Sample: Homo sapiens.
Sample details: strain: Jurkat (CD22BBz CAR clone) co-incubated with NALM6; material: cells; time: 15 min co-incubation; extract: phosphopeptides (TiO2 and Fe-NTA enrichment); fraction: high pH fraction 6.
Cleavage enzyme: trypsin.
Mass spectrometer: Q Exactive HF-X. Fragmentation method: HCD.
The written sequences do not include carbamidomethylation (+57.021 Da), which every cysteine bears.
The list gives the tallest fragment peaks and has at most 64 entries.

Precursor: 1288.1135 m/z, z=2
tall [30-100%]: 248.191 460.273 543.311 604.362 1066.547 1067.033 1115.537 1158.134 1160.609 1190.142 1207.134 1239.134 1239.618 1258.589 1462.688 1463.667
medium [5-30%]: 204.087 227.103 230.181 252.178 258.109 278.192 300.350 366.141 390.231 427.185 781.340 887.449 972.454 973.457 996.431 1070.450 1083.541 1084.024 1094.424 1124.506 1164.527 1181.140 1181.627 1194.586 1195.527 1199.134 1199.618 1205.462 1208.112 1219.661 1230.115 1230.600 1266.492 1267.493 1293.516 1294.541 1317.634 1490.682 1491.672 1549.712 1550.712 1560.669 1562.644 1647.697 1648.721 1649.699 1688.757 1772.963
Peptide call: T[Phospho]M[Oxidation]IISPER[Label:13C(6)]LDPFADGGK[Label:2H(4)]T[Phospho]PDPK[Label:2H(4)]
Estimated probability: 0.55
Next best: another sequence or form, probability 0.45
Precursor neutral mass: 2574.212 Da
Ions assigned:
230.181	y2-H2O+
248.191	y2+
460.273	y4+
543.311	y5-H3PO4+
887.449	y8+
1115.537	b20-H3PO4++
1160.609	b10-H3PO4+
1164.527	b20++
1194.586	b10-CH4SO+
1219.661	y12-H3PO4+
1239.134	p-H3PO4++
1258.589	b10+
1317.634	y12+
1688.757	b14+